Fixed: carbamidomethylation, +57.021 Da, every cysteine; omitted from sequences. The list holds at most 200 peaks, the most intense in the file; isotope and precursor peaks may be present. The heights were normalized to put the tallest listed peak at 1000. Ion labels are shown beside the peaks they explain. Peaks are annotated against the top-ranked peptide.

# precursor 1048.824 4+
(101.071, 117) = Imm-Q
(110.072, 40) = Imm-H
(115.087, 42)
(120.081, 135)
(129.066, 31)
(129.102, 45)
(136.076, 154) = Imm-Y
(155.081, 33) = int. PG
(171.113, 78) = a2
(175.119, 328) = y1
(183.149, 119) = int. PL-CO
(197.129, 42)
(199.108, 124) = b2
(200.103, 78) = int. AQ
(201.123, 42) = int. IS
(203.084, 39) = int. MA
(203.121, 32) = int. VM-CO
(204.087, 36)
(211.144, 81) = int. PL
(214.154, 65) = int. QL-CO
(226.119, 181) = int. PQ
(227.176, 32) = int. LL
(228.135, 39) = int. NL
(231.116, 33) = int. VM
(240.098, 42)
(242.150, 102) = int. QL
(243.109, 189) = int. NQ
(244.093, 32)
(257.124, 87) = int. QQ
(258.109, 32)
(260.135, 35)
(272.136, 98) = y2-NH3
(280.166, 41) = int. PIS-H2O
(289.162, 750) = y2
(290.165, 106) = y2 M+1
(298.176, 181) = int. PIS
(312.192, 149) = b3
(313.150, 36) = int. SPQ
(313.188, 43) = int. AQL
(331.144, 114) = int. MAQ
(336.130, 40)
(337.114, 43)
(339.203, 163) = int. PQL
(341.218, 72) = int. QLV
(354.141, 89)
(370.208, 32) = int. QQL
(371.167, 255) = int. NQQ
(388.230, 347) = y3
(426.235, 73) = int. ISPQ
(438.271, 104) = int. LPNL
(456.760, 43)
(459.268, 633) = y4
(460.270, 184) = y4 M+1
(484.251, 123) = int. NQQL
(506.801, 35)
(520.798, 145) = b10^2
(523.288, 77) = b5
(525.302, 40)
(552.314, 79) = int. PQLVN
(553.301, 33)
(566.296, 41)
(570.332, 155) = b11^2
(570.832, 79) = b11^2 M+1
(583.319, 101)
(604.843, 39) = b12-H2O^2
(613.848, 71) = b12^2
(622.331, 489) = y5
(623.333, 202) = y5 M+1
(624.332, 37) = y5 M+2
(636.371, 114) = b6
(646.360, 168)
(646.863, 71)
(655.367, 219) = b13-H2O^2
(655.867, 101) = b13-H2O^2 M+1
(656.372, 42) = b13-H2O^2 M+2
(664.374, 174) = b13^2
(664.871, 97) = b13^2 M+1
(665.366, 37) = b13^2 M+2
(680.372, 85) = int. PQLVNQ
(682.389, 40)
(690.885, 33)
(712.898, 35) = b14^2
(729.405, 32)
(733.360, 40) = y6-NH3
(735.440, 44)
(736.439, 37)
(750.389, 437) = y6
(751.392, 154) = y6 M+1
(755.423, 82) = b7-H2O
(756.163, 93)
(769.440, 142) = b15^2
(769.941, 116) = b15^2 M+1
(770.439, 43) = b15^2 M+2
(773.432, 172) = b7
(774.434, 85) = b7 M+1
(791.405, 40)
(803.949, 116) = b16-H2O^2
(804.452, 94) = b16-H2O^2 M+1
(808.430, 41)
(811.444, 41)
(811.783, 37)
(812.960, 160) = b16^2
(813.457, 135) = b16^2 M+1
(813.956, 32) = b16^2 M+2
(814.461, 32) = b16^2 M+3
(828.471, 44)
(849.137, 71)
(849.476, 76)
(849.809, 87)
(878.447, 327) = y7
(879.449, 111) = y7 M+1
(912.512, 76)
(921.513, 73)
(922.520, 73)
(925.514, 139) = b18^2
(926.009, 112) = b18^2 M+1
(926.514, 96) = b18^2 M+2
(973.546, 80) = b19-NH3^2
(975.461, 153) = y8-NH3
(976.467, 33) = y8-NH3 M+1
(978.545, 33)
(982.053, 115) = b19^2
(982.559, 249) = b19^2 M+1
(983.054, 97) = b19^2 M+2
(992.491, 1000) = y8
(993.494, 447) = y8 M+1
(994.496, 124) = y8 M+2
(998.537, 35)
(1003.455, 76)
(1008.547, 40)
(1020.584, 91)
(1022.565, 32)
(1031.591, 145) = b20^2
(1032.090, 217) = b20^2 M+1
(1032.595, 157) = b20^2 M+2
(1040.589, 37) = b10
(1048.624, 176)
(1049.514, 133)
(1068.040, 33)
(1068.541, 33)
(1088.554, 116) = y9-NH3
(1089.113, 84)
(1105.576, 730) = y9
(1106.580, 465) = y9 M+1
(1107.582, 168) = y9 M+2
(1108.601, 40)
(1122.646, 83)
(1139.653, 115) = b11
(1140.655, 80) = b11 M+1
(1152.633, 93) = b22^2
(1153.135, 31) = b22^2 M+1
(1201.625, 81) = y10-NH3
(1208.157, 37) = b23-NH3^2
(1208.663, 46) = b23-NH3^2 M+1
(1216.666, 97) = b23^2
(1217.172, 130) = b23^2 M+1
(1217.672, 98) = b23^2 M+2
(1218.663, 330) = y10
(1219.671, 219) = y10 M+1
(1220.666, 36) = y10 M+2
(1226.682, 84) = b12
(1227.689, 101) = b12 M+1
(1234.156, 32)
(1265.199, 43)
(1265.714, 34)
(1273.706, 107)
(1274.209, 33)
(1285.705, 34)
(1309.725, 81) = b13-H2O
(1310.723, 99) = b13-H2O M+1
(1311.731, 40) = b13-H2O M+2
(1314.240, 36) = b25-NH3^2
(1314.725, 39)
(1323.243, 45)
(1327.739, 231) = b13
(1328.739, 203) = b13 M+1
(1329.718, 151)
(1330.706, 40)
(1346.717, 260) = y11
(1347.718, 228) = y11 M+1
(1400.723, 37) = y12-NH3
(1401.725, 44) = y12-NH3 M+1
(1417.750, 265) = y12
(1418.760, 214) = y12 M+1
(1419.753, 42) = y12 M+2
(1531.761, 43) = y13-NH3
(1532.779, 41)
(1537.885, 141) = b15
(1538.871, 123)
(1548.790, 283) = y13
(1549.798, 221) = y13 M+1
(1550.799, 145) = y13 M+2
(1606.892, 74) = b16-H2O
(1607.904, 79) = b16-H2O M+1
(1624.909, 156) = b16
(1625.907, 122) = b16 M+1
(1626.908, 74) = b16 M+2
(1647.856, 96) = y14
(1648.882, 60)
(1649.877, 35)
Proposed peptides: {"TPLPNLHPGLVSTPISPQLVNQQLVMAQLLNQQYAVNR": 0.99}
Theoretical neutral mass: 4191.2627 Da; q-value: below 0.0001; Protein: DNA-binding protein SATB1 (SATB1, Q01826); Protein positions: 298-335; Precursor neutral mass: 4191.267 Da

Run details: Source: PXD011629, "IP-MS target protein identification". Protease: trypsin. Peptides were fragmented with HCD.